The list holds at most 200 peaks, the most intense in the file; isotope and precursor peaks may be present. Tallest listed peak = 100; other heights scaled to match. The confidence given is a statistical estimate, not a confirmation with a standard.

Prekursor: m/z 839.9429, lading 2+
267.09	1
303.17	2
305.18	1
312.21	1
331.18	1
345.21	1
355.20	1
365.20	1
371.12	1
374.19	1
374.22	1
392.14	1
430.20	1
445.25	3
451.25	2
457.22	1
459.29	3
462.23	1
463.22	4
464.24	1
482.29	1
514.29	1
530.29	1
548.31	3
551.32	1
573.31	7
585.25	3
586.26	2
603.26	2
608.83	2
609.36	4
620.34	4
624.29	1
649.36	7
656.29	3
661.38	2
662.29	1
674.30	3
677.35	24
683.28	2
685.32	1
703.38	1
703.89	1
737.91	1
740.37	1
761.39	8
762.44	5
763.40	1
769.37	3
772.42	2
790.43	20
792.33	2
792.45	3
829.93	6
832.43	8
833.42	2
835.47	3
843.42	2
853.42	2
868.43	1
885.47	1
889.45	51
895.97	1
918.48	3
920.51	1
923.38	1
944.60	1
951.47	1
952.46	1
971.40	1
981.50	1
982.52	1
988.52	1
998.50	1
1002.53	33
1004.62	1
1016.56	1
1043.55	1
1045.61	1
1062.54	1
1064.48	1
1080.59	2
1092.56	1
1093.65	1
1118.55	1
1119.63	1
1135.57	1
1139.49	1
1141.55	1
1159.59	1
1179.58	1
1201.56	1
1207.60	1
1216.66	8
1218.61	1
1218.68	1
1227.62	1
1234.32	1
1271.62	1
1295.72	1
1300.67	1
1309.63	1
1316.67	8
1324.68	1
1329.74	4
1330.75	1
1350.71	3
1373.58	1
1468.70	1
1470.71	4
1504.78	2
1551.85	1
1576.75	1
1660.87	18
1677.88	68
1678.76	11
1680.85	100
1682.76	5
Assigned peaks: 303.17 y(2); 374.22 y(3); 445.25 y(4); 573.31 y(5); 761.39 y(7); 832.43 y(8); 889.45 y(9); 1002.53 y(10); 1216.66 y(11); 608.83 y(11)++; 1329.74 y(12); 463.22 b(4); 677.35 b(5); 790.43 b(6); 918.48 b(8); 1504.78 b(14); 737.91 y(13)-H2O++; 772.42 b(6)-H2O; 649.36 a(5); 762.44 a(6); 1330.75 y(12) isotope
Top candidate: EGYLK[+86.0368]IGASTQAAQR
Estimated confidence: 0.90
PTMs: hydroxyisobutyrylation on K5 | Theoretical neutral mass: 1677.8686 Da | Precursor error: +1.6 ppm | Share of listed intensity explained: 36% | Bonds covered: 11 of 14 | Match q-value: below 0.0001 | Organism: Mus musculus | Neutral mass: 1677.871 Da | Order not shown by the fragments: E1-Y3, S9-T10

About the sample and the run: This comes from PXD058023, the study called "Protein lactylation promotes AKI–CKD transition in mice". Derived from Mus musculus. Experimental condition: material: kidney. Peptides were generated by digestion with trypsin. Analysis was carried out on timsTOF Pro. Where isotope peaks gave a fragment's charge, it was converted to its singly charged m/z.